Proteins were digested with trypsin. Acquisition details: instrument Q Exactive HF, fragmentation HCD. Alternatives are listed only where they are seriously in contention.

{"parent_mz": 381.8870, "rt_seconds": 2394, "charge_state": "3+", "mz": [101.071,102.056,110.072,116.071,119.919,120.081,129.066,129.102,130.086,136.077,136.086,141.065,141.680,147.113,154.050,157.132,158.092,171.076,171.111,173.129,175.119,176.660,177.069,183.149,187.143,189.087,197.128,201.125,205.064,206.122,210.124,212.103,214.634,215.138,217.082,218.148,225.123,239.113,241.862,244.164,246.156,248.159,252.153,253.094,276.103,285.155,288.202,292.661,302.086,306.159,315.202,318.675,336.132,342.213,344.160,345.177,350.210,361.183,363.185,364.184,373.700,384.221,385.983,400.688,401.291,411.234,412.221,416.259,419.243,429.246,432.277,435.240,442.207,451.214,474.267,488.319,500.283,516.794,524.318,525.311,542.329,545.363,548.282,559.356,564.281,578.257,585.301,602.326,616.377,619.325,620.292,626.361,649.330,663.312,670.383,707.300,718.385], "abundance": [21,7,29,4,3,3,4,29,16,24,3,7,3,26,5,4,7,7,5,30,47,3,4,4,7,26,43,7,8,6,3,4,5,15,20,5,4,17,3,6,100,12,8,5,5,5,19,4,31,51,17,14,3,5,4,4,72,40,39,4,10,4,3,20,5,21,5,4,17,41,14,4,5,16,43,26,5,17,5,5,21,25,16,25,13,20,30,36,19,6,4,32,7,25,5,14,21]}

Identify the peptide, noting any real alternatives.
1. KVNSLQLDAR	99%

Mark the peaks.
y2 at 246.16, y1 at 175.12, y4 at 474.27, b4 at 429.25, y3 at 361.18, y5 at 602.33, y5-NH3 at 585.30, b4-H2O at 411.23, b5 at 542.33, immonium Q at 101.07, y1-NH3 at 158.09, b4-H2O++ at 206.12, b4-NH3 at 412.22, b6 at 670.38, b3 at 342.21, b5-H2O at 524.32, y5-H2O++ at 292.66, y3-NH3 at 344.16

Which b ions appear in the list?
b3, b4, b5 and b6.

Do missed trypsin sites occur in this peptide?
1, namely after K1.

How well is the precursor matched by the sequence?
m/z (calc) = 381.8875; error = -1.4 ppm.

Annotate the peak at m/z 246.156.
m/z: 246.156 | Ion: y2 | Description: the last 2 residues (AR), charge 1+